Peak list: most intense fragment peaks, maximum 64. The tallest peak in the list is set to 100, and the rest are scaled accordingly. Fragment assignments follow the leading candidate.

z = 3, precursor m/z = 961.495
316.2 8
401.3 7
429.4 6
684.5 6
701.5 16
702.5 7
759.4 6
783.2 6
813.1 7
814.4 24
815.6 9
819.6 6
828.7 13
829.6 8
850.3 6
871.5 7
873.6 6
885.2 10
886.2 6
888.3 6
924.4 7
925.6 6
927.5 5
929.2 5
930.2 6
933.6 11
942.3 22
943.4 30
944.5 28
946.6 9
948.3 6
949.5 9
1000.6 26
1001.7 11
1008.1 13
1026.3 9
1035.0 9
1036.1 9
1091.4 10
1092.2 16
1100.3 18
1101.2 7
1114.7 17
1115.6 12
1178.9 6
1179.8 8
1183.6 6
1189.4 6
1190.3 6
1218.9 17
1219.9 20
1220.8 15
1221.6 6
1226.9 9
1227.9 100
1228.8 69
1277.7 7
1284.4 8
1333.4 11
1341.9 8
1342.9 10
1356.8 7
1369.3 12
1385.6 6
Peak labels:
y7 701.5
y8 814.4
y9 943.4
y10 1000.6
y11 1114.7
y13 1356.8
y20 2+ 1100.3
y24 2+ 1284.4
y25 2+ 1341.9
y26 2+ 1385.6
b3 316.2
b4 429.4
b15 2+ 828.7
b16 2+ 885.2
b17 2+ 942.3
b19 2+ 1035.0
b25 2+ 1333.4
b15-H2O 2+ 819.6
b19-H2O 2+ 1026.3
a4 401.3
b20 2+ or y20-H2O 2+ 1091.4
y23 2+ or y12 1227.9
y7 iso1 702.5
y8 iso1 815.6
y10 iso1 1001.7
y11 iso1 1115.6
Best hit: LSDLPSAWSVAHYVELNGELDAALLAK (near certain)
Modified residues: none | Molecular formula: C131H204N32O41 | Monoisotopic mass: 2881.4862 Da | Matched intensity: 51% | Backbone bonds with an ion: 13 of 26 | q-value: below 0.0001 | Measured neutral mass: 2881.463 Da

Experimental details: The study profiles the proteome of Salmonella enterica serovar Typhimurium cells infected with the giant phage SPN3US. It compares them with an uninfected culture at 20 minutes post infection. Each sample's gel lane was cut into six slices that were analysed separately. Protein digestion was performed with trypsin. Note that the instrument was LTQ Orbitrap Velos. Fragment m/z values are accurate only to about 0.5.